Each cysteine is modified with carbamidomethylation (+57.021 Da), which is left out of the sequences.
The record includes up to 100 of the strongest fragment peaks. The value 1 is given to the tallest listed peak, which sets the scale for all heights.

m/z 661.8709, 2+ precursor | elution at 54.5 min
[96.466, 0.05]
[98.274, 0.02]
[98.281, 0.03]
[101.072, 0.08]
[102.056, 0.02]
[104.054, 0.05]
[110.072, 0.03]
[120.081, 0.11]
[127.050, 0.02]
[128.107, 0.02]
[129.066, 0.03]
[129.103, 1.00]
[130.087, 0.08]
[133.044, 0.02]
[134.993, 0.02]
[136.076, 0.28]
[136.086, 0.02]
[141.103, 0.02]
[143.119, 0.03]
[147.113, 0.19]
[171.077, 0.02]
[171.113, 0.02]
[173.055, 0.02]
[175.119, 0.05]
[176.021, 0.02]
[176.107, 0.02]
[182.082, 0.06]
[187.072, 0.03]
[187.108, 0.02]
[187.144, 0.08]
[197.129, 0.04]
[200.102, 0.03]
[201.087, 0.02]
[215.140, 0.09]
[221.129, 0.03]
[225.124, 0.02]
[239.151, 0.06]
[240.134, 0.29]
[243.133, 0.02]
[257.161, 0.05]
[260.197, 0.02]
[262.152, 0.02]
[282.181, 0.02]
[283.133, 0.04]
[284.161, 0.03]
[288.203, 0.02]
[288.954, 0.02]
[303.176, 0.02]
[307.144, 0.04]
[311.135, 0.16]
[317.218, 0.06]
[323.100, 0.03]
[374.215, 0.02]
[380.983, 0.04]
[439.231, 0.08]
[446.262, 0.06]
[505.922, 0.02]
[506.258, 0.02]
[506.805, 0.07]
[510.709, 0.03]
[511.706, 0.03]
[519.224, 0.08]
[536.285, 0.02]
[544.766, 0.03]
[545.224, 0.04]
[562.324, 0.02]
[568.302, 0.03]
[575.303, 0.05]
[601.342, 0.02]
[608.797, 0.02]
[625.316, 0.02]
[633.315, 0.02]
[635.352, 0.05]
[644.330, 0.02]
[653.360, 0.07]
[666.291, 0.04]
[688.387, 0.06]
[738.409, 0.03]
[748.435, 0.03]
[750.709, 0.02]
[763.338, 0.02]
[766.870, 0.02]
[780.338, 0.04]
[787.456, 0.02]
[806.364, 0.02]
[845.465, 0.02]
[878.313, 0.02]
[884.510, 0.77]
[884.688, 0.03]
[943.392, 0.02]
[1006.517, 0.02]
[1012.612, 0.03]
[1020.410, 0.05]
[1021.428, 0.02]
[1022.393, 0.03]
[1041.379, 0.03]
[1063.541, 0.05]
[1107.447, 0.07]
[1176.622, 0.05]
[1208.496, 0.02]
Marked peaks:
m/z 129.103: y1-H2O
m/z 884.510: y8
m/z 147.113: y1
m/z 311.135: b3
m/z 101.072: Imm-Q
m/z 130.087: y1-NH3
m/z 439.231: b4
m/z 506.805: y9++
m/z 653.360: precursor-NH3++
m/z 317.218: y3
m/z 446.262: y4
m/z 688.387: y6
m/z 575.303: y5
m/z 635.352: b6
m/z 1176.622: b11
m/z 1063.541: b10
m/z 748.435: b7
m/z 1012.612: y9
m/z 260.197: y2
m/z 562.324: y10-NH3++
m/z 536.285: b5
m/z 1006.517: b9
m/z 102.056: Imm-E
m/z 787.456: y7
m/z 625.316: int(PVLEEG)
Rank 1: (pyro)-QAQKPVLEEGIK
Confidence: confident, 99%
Mods: cyclisation to pyroglutamate on the N-terminus
Share of listed intensity explained: 52%
Bond coverage: 9 of 11
Residues whose order the peaks leave open: Q1-Q3

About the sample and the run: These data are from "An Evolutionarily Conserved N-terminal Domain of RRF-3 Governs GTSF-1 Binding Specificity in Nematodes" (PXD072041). The study covers Caenorhabditis briggsae and Pristionchus pacificus. Sample conditions: material: whole animals (gravid adults); genotype: wild type; treatment: IgG control (rabbit IgG); time: adult; extract: immunoprecipitation. Proteins were subjected to digestion with trypsin. The instrument was Q Exactive Plus, and the fragmentation method was HCD.